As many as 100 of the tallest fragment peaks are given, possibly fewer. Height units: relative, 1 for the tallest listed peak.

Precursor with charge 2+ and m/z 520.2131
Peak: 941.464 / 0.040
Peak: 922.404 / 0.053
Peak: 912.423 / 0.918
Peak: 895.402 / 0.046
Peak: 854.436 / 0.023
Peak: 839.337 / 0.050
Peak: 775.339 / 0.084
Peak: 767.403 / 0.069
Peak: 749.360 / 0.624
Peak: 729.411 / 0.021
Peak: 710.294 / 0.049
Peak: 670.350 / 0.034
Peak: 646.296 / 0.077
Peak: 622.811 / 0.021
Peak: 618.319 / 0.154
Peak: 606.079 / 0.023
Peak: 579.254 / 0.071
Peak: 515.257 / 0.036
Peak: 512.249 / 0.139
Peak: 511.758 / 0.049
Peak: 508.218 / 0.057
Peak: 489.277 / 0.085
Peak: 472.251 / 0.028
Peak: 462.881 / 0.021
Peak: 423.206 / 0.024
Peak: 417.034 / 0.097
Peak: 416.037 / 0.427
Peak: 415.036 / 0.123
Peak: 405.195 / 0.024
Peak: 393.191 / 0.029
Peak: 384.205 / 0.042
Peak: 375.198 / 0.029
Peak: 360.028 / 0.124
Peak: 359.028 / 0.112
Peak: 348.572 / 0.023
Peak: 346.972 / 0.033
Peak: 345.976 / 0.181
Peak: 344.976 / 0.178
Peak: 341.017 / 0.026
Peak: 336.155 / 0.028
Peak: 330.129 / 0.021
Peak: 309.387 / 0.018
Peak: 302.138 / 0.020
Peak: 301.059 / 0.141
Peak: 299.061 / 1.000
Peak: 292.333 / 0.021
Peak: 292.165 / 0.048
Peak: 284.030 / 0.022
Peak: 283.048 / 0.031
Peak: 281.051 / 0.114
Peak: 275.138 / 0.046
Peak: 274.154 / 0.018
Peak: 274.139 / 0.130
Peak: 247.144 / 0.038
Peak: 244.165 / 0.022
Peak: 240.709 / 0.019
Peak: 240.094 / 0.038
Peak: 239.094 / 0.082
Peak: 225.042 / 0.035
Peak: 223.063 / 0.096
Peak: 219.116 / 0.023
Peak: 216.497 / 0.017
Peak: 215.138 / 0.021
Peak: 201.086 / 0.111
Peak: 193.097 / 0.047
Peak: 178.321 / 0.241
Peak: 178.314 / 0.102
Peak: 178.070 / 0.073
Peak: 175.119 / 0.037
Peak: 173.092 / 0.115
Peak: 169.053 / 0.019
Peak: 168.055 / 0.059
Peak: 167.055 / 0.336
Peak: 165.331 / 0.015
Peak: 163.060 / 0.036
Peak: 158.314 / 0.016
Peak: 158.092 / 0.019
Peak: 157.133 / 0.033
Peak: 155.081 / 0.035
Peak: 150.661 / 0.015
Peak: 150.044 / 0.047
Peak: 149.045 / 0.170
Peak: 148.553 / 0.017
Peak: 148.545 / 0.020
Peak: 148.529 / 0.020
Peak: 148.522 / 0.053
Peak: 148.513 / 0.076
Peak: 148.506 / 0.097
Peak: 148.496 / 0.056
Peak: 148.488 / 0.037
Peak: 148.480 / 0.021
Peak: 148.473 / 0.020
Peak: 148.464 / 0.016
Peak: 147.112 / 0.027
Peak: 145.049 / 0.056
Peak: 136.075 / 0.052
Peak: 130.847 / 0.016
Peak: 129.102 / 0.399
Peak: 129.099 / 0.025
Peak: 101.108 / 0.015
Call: AEEMADAM[Oxidation]R (90%)
Mods: oxidation on M8
Calculated mass: 1038.4110 Da
Error: +0.6 ppm
Intensity explained: 9%
Cleavages seen: 6 of 8
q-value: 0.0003
Precursor neutral mass: 1038.412 Da
Residues the ladder does not order: A1-E2, A7-M8
Peak annotations:
| m/z | ion |
|---|---|
| 158.092 | y1-NH3 |
| 173.092 | a2 |
| 175.119 | y1 |
| 201.086 | b2 |
| 302.138 | a3 |
| 330.129 | b3 |
| 393.191 | y3 |
| 508.218 | y4 |
| 515.257 | y5-CH4SO |
| 579.254 | y5 |
| 646.296 | y6-CH4SO |
| 710.294 | y6 |
| 775.339 | y7-CH4SO |
| 839.337 | y7 |

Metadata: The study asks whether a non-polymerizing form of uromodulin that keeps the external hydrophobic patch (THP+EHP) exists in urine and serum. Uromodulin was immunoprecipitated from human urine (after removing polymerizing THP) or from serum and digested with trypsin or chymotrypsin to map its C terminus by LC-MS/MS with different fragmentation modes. Sample details: organism: Homo sapiens; method: Orbitrap Fusion Lumos, trypsin digest, EThcD. Proteolytic enzyme: trypsin. The method of fragmentation was HCD.